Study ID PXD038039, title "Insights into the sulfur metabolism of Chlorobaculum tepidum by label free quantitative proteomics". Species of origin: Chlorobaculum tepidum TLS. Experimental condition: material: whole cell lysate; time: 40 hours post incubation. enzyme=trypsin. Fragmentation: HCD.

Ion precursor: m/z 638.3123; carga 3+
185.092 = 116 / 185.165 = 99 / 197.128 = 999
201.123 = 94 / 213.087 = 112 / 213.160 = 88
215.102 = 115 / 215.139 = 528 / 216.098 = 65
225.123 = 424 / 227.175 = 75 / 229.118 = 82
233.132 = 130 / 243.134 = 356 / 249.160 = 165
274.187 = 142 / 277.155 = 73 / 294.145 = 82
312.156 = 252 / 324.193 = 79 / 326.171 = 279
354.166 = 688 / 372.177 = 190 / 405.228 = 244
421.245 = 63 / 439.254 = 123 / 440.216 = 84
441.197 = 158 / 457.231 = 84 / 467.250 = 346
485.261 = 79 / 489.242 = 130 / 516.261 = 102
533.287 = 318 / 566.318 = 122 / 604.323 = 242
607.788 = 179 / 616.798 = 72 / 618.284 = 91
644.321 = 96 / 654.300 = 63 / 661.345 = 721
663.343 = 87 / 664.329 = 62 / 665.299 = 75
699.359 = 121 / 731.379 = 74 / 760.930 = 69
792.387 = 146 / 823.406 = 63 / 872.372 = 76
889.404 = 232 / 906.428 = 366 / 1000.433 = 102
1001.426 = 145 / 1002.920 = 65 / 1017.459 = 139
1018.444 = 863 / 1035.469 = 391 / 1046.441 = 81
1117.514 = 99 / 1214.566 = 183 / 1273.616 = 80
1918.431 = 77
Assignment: unidentified
Observed mass: 1911.915 Da